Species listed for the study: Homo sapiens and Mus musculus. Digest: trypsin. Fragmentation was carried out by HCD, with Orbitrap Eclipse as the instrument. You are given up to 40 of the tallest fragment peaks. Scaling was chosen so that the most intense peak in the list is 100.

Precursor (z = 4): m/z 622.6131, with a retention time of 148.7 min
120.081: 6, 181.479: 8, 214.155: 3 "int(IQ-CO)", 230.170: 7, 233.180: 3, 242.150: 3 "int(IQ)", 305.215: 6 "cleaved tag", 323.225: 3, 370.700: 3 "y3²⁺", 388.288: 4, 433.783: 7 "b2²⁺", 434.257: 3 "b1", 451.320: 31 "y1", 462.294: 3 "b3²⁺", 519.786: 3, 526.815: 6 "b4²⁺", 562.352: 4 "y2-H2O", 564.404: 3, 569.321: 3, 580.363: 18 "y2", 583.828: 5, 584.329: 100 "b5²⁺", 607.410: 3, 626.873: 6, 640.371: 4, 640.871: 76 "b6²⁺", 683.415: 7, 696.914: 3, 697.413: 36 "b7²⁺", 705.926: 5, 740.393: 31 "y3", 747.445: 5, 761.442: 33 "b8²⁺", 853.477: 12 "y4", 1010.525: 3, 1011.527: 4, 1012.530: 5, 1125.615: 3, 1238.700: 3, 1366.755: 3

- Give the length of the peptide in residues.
  Number of residues: 13.

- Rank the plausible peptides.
  [+304.2071]-EK[+304.2071]GEDLIQILC[+57.0215]EK[+304.2071]
Estimated confidence: confident, 99%
Lower-ranked matches: none close

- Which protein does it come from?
  Hematopoietic progenitor cell antigen CD34 (Cd34, Q64314, Mus musculus), residues 202 to 214.